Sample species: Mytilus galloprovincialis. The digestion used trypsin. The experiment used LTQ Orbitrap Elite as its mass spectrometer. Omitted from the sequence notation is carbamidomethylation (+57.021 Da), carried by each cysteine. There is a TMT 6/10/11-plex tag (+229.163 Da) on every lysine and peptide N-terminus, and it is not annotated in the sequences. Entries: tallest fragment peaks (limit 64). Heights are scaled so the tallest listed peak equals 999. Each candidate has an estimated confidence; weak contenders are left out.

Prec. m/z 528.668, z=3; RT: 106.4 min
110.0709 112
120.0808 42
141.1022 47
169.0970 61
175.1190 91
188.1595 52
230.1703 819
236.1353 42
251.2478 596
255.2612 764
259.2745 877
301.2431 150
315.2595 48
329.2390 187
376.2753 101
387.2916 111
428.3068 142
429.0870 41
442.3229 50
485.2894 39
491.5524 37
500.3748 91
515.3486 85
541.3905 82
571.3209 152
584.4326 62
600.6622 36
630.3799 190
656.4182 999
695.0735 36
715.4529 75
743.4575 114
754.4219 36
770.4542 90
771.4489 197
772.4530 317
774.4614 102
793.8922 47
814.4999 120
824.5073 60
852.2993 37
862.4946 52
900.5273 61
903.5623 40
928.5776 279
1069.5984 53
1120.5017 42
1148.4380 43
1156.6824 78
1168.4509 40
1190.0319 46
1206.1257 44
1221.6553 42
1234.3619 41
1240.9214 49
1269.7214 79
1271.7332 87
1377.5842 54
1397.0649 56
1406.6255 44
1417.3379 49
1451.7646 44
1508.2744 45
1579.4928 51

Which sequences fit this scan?
VVLDPALDRK 99%

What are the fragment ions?
656.42 b4; 230.17 intact tag; 928.58 y6; 630.38 y3-NH3; 329.24 b1; 301.24 a1; 428.31 b2; 814.50 y5-NH3; 743.46 y4-NH3; 376.28 y1; 515.35 y2-NH3; 541.39 b3; 1156.68 y8; 824.51 b6

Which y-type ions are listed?
y1, y6 and y8.